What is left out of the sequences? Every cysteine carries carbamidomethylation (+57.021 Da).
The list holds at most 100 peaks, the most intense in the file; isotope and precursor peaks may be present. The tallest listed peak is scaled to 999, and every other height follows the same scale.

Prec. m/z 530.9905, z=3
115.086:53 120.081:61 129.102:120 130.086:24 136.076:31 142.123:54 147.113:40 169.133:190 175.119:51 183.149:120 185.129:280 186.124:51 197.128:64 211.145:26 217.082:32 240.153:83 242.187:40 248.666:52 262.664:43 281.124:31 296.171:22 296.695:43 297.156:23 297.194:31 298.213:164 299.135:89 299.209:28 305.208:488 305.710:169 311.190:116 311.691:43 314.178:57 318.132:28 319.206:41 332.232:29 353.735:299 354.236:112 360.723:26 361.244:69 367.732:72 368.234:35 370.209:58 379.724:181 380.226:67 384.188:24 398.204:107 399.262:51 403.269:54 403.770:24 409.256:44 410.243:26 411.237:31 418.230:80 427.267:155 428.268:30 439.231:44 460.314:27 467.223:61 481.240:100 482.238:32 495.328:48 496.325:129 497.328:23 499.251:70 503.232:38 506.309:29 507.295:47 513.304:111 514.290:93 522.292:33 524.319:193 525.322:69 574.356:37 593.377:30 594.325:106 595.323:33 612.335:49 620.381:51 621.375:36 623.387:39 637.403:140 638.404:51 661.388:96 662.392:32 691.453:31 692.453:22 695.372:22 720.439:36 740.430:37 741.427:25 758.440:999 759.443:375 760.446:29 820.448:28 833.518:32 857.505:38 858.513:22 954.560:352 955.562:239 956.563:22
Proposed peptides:
- IGKQPIPVPSNVTIK | confident, 99%
PTMs: none | Error: -0.5 ppm | Backbone bonds with an ion: 11 of 14 | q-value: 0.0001 | Species: Pisum sativum | Residues the ladder does not order: I1-K3, T13-I14
Explained peaks: y7 at 758.440, y7 M+1 at 759.443, y9 at 954.560, y9 M+1 at 955.562, b5 at 524.319, y7++ at 379.724, b4 at 427.267, b6 at 637.403, a5 at 496.325, y1-H2O at 129.102, internal VPSN at 398.204, internal PVPSNV at 594.325, y6 at 661.388, internal PSN at 299.135, b7++ at 367.732, internal PSNVT at 499.251, b5 M+1 at 525.322, y3 at 361.244, y7++ M+1 at 380.226, b6 M+1 at 638.404, b6-NH3 at 620.381, internal PSNVTI at 612.335, b5-NH3 at 507.295, b4-H2O at 409.256, b5++ at 262.664, b6++ at 319.206, y1 at 147.113, y2-H2O at 242.187, y8 at 857.505, y7-H2O at 740.430, y5 at 574.356, b7++ M+1 at 368.234, internal PVPSNV M+1 at 595.323, y6 M+1 at 662.392, b8 at 833.518, internal GKQP at 411.237, internal PSN-H2O at 281.124, b4 M+1 at 428.268, y7 M+2 at 760.446, b5-H2O at 506.309, b3 at 299.209, y4 at 460.314, b4-NH3 at 410.243, y7-H2O M+1 at 741.427, y1-NH3 at 130.086, a5 M+1 at 497.328, y9 M+2 at 956.563, y8 M+1 at 858.513

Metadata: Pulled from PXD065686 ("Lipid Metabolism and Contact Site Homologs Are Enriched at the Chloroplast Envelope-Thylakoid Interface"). The sample material stems from Lathyrus oleraceus. Sample details: material: chloroplast membrane fraction; extract: sucrose gradient membrane fraction, in-gel tryptic digest. The protease here was trypsin. Mass spectrometer: Orbitrap Eclipse.